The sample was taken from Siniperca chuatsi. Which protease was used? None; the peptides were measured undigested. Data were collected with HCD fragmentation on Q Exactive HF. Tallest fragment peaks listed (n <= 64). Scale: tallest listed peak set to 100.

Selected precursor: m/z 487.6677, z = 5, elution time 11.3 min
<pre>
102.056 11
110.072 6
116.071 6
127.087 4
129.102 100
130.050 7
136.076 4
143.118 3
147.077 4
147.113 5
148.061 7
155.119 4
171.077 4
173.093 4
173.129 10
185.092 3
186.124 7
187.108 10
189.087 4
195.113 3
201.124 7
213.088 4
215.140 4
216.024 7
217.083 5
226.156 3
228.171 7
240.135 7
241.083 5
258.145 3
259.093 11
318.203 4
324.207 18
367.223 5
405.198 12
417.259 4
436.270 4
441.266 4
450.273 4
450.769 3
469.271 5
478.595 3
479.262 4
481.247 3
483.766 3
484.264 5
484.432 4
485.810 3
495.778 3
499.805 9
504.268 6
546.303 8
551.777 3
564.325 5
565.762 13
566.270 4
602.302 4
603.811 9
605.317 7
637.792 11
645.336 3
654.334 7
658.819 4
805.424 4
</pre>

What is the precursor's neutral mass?
With 1.00728 as the proton mass, (m/z − 1.00728) × 5 = 2433.302 Da.

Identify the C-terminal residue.
E = glutamate.

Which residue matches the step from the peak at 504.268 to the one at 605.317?
The interval measures 101.049 and matches threonine (T), residue mass 101.048.

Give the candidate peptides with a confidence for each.
VKKEGGKATVETDTGKTVTVKEE, very high

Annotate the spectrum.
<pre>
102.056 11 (Imm-E)
110.072 6 (none)
116.071 6 (none)
127.087 4 (none)
129.102 100 (none)
130.050 7 (y1-H2O)
136.076 4 (none)
143.118 3 (none)
147.077 4 (none)
147.113 5 (none)
148.061 7 (y1)
155.119 4 (none)
171.077 4 (none)
173.093 4 (none)
173.129 10 (none)
185.092 3 (none)
186.124 7 (none)
187.108 10 (none)
189.087 4 (none)
195.113 3 (none)
201.124 7 (none)
213.088 4 (none)
215.140 4 (none)
216.024 7 (none)
217.083 5 (none)
226.156 3 (none)
228.171 7 (b2)
240.135 7 (none)
241.083 5 (none)
258.145 3 (none)
259.093 11 (y2-H2O)
318.203 4 (none)
324.207 18 (none)
367.223 5 (none)
405.198 12 (y3)
417.259 4 (none)
436.270 4 (none)
441.266 4 (b9-H2O++)
450.273 4 (b9++)
450.769 3 (none)
469.271 5 (none)
478.595 3 (none)
479.262 4 (none)
481.247 3 (none)
483.766 3 (none)
484.264 5 (p-NH3^5)
484.432 4 (none)
485.810 3 (none)
495.778 3 (y9++)
499.805 9 (b10++)
504.268 6 (y4)
546.303 8 (y10++)
551.777 3 (none)
564.325 5 (b11++)
565.762 13 (none)
566.270 4 (none)
602.302 4 (none)
603.811 9 (y11++)
605.317 7 (y5)
637.792 11 (none)
645.336 3 (y12-H2O++)
654.334 7 (y12++)
658.819 4 (none)
805.424 4 (y7)
</pre>